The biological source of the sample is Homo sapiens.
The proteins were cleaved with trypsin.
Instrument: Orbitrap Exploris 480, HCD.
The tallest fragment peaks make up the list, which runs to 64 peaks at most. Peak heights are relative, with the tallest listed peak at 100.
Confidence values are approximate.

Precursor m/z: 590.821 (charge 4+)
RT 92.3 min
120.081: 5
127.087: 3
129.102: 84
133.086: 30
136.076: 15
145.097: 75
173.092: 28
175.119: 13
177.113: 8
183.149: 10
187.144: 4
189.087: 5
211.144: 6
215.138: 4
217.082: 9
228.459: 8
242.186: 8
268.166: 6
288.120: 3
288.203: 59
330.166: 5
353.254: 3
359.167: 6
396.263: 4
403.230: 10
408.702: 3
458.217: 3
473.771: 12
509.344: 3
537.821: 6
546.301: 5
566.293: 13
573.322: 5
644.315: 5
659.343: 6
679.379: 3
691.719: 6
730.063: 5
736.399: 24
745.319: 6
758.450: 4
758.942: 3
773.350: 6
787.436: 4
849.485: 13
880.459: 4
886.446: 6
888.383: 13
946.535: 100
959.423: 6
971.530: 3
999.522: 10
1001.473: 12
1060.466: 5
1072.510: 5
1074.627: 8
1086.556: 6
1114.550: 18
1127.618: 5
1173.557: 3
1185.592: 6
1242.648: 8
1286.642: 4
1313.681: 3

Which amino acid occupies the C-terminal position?
That is arginine (R).

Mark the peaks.
y1 +R at 175.12 | y2 +L at 288.20 | y3 +D at 403.23 | y4 +Y at 566.29 | y5 +L at 679.38 | y6 +G at 736.40 | y7 +L at 849.49 | y8 +P at 946.54 | y8^2 at 473.77 | y9 +K at 1074.63 | y9^2 at 537.82 | y13^2 at 758.94 | y17^3 at 691.72 | y18^3 +D at 730.06 | b2 +TA at 173.09 | b3 +D at 288.12 | b6 +WRD at 745.32 | b9 +VSE at 1060.47 | b10 +L at 1173.56 | b11 +L at 1286.64 | a2 at 145.10 | int. PL-CO at 183.15 | int. SE-CO at 189.09 | int. PL at 211.14 | int. SE at 217.08 | int. LK at 242.19 | int. PLG at 268.17 | int. SEL at 330.17 | int. KPLG at 396.26 | int. DWR at 458.22 | int. PLGLYD at 659.34 | immonium Y at 136.08

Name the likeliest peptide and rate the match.
TADWRDVSELLKPLGLYDLR
Estimated probability: 0.99
Also possible: n/a